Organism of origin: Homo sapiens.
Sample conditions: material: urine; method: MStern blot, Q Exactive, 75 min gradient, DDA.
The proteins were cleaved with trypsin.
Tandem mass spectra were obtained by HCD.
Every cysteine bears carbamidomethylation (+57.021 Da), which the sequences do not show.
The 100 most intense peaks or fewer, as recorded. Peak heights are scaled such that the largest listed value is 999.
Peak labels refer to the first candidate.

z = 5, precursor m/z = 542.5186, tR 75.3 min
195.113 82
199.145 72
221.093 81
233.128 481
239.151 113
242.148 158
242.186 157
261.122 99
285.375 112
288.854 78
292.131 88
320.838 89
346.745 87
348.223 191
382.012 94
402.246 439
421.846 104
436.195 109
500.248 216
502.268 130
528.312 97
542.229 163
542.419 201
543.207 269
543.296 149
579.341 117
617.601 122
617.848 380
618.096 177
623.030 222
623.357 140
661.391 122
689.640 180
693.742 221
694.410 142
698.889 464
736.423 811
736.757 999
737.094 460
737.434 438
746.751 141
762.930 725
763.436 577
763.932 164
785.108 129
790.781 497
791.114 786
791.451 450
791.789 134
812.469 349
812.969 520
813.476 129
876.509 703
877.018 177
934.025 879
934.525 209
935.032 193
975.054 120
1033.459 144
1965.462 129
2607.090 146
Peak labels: y3 +NLR = 402.25 | y11^2 = 698.89 | y12^2 +K = 762.93 | y13^2 +V = 812.47 | y14^2 +K = 876.51 | y15^2 +D = 934.03 | y15^3 = 623.03 | y19^3 = 736.42 | y20^3 +Y = 790.78 | b2 +LK = 242.19 | b18^3 = 693.74 | y4-17 = 500.25 | y16-17^2 = 975.05 | internal YG = 221.09 | internal PY-28 = 233.13 | internal GAL = 242.15 | internal PY = 261.12 | internal YGA = 292.13 | internal PYGAL = 502.27 | y19^3+i = 736.76 | y19^3+2i = 737.09 | y19^3+3i = 737.43 | y12^2+i = 763.44 | y12^2+2i = 763.93 | y20^3+i = 791.11 | y20^3+2i = 791.45 | y20^3+3i = 791.79 | y13^2+i = 812.97 | y13^2+2i = 813.48 | y14^2+i = 877.02 | y15^2+i = 934.53 | y15^2+2i = 935.03
Assignment: LKPYGALVDKVKSFTKRFIDNLR, probability 0.90
Molecular formula: C126H206N34O32
Calculated monoisotopic mass: 2707.5537 Da
Bonds covered: 10 of 22
Protein match: Collagen alpha-1(VI) chain (COL6A1, P12109)
Location: 52-74
Organism: Homo sapiens
Residues the ladder does not order: L1-K2, G5-V8, S13-F18, I19-D20, N21-R23